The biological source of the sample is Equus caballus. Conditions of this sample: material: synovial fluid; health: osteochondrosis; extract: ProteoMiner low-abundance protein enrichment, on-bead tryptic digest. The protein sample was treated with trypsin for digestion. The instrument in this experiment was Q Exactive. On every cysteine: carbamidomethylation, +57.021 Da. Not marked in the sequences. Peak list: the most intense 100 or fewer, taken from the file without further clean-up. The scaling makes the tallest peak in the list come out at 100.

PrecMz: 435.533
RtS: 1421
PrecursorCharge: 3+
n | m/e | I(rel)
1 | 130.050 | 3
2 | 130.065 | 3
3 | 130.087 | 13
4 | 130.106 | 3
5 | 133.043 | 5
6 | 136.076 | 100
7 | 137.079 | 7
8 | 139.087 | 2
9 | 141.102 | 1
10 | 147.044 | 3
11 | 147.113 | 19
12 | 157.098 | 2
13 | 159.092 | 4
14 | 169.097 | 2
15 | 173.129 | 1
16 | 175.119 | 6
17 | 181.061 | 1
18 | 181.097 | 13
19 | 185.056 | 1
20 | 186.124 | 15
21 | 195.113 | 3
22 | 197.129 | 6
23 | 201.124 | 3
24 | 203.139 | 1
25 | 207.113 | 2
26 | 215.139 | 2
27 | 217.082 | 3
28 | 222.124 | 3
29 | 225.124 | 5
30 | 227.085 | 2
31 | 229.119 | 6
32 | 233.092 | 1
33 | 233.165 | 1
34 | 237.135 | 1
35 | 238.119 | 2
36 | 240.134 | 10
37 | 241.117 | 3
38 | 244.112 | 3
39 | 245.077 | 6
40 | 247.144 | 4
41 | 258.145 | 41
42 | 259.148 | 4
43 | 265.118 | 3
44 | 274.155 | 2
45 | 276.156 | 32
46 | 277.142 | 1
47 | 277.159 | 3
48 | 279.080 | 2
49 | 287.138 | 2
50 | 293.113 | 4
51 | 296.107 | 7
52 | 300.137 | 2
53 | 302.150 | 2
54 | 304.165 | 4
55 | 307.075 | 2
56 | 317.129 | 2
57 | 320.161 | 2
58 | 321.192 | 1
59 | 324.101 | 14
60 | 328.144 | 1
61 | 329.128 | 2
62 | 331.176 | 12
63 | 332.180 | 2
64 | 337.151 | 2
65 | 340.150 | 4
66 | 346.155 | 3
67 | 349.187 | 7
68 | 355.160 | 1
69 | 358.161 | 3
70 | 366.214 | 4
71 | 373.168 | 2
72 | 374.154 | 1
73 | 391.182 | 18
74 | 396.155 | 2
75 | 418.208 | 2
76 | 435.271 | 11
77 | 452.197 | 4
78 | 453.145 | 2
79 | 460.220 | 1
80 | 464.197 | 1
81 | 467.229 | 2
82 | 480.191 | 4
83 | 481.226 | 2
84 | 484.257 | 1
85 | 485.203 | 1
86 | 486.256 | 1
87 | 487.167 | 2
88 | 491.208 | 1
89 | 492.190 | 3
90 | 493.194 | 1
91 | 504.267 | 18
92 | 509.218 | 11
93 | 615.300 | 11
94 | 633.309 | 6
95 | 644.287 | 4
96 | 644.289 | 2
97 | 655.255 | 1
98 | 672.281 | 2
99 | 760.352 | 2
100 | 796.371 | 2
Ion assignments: y1 at 147.113; y2 at 276.156; y3 at 391.182; y4 at 504.267; y5 at 633.309; y6 at 796.371; b2 at 186.124; b3 at 349.187; b4 at 509.218; b5 at 672.281; y1-NH3 at 130.087; y2-H2O at 258.145; y3-H2O at 373.168; y3-NH3 at 374.154; y4-H2O at 486.256; y5-H2O at 615.300; b2-NH3 at 169.097; b3-H2O at 331.176; b4-H2O at 491.208; b4-NH3 at 492.190; b5-NH3 at 655.255; a3 at 321.192; a4 at 481.226; a5 at 644.287; int(LD-CO) at 201.124; int(DE-CO) at 217.082; int(LD) at 229.119; int(DE) at 245.077; int(YE-CO) at 265.118; int(YE) at 293.113; int(YC-CO) at 296.107; int(YC) at 324.101; int(ELD-H2O) at 340.150; int(ELD) at 358.161; int(KYC) at 452.197; int(CYE) at 453.145; int(YCY) at 487.167; imm(C(cam)) at 133.043; imm(Y) at 136.076; imm(Y) M+1 at 137.079; y2-H2O M+1 at 259.148; y2 M+1 at 277.159; b3-H2O M+1 at 332.180; b4-NH3 M+1 at 493.194
Possible peptides:
- GKYCYELDEK | 0.99
Mods: only the fixed ones; Formula: C57H85N13O20S; Calculated mass: 1303.5755 Da; Backbone bonds with an ion: 8 of 9; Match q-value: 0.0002; From protein: Vitronectin (VTN, F6V881); Residues: 181-190; Species: Equus caballus; Order taken from the database: G1-K2